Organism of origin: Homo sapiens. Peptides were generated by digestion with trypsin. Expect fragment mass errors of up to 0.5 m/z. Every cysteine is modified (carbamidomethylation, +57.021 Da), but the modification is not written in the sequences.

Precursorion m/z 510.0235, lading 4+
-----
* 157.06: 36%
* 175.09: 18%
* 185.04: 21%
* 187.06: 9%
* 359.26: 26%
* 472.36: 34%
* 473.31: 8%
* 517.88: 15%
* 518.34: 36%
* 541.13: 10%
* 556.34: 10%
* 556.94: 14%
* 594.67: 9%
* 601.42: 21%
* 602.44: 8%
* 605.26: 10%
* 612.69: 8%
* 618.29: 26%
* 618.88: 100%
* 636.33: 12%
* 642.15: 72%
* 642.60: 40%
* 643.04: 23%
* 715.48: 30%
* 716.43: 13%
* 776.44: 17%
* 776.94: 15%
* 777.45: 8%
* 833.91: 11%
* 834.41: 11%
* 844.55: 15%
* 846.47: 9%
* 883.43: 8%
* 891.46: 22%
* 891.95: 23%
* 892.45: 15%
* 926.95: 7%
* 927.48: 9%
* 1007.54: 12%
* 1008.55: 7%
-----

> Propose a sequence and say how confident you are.
LAADDFRLKYENELALR
Certainty: 99%

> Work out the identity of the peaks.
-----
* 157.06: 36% a2 or y1-H2O
* 175.09: 18% y1
* 185.04: 21% b2
* 187.06: 9% n/a
* 359.26: 26% y3
* 472.36: 34% y4
* 473.31: 8% y4 iso1
* 517.88: 15% n/a
* 518.34: 36% y12+++
* 541.13: 10% n/a
* 556.34: 10% y13+++
* 556.94: 14% n/a
* 594.67: 9% y14+++
* 601.42: 21% y5
* 602.44: 8% y5 iso1
* 605.26: 10% n/a
* 612.69: 8% n/a
* 618.29: 26% n/a
* 618.88: 100% n/a
* 636.33: 12% n/a
* 642.15: 72% y16+++
* 642.60: 40% n/a
* 643.04: 23% n/a
* 715.48: 30% y6
* 716.43: 13% y6 iso1
* 776.44: 17% y12++
* 776.94: 15% n/a
* 777.45: 8% n/a
* 833.91: 11% n/a
* 834.41: 11% y13++
* 844.55: 15% y7
* 846.47: 9% n/a
* 883.43: 8% n/a
* 891.46: 22% n/a
* 891.95: 23% y14++
* 892.45: 15% n/a
* 926.95: 7% n/a
* 927.48: 9% y15++
* 1007.54: 12% y8
* 1008.55: 7% y8 iso1
-----

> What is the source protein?
Keratin, type I cytoskeletal 15 (KRT15, P19012), residues 186 to 202 (shared; other genes: 1).

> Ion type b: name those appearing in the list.
b2.